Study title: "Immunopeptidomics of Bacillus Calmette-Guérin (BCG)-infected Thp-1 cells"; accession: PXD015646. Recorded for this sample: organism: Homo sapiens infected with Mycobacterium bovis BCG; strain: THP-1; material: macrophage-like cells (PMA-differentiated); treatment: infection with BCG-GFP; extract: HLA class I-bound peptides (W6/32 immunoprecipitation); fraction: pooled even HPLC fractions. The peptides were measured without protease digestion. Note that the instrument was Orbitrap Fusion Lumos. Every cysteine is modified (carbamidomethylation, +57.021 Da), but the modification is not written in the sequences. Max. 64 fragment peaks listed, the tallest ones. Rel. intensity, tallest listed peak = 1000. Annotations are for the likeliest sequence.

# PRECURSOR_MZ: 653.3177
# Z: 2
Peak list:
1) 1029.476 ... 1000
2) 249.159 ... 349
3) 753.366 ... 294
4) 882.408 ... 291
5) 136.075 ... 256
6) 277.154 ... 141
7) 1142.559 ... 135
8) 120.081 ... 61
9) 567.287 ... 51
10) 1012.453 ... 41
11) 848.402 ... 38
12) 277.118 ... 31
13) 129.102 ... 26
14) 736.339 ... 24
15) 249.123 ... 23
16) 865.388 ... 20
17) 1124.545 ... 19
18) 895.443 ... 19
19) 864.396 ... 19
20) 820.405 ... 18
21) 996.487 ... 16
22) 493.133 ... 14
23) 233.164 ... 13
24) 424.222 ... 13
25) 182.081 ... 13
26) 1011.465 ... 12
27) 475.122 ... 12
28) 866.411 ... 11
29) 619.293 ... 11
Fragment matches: 182.081 y1 | 567.287 y4 | 753.366 y5 | 882.408 y6 | 1029.476 y7 | 1142.559 y8 | 277.154 b2 | 424.222 b3 | 895.443 b6 | 996.487 b7 | 1124.545 b8 | 736.339 y5-NH3 | 864.396 y6-H2O | 865.388 y6-NH3 | 1011.465 y7-H2O | 1012.453 y7-NH3 | 249.159 a2 | 249.123 int(FE-CO) | 277.118 int(FE) | 619.293 int(FEWR) | 120.081 imm(F) | 136.075 imm(Y)
Leading candidate: YLFEWRTQY
Conf.: 99%
Lower-ranked matches: none
Chemical formula: C64H84N14O16; Share of listed intensity explained: 96%; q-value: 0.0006; Protein match: Cation-independent mannose-6-phosphate receptor (IGF2R, P11717); Location: 1351-1359; Neutral mass: 1304.621 Da